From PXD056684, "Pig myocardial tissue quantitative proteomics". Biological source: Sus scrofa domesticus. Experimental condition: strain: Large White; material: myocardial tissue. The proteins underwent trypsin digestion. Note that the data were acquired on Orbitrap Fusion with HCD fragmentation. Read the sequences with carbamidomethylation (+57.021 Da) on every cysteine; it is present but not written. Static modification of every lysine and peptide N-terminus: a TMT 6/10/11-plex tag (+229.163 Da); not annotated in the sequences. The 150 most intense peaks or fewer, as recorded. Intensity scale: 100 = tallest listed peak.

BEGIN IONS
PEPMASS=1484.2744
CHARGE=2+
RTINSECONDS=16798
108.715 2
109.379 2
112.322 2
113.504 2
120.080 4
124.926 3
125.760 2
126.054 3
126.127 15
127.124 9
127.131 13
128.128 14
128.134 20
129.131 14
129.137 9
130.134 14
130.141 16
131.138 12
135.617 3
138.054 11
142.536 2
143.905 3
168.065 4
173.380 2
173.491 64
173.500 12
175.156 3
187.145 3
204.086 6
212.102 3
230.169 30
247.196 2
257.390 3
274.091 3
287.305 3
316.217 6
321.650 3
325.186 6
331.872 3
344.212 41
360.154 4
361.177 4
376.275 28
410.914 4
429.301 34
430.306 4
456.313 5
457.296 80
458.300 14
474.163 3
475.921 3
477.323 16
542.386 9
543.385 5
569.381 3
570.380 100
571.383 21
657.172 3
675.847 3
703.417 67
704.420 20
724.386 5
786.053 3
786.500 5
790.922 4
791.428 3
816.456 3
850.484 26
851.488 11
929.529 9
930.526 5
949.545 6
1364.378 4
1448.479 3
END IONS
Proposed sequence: NIIPFDQM[Oxidation]TIEDLNEVFPETK, probability 90%
Modified residues: oxidation on M8; Elemental formula: C128[13C]8H213N27[15N]2O42S; Calculated mass: 2966.5353 Da; Mass error: -0.3 ppm; Intensity explained: 76%; Bonds covered: 9 of 20; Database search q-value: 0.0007; Neutral mass: 2966.534 Da
Peaks accounted for:
376.275	y1
477.323	y2
703.417	y4
850.484	y5
949.545	y6
344.212	b1
457.296	b2
570.380	b3
929.529	b6
316.217	a1
429.301	a2
542.386	a3
360.154	int. PFD
120.080	Imm-F
230.169	tag ion
126.127	reporter
127.124	reporter
127.131	reporter
128.128	reporter
128.134	reporter
129.131	reporter
129.137	reporter
130.134	reporter
130.141	reporter
131.138	reporter
430.306	a2 M+1
458.300	b2 M+1
543.385	a3 M+1
571.383	b3 M+1
704.420	y4 M+1
851.488	y5 M+1
930.526	b6 M+1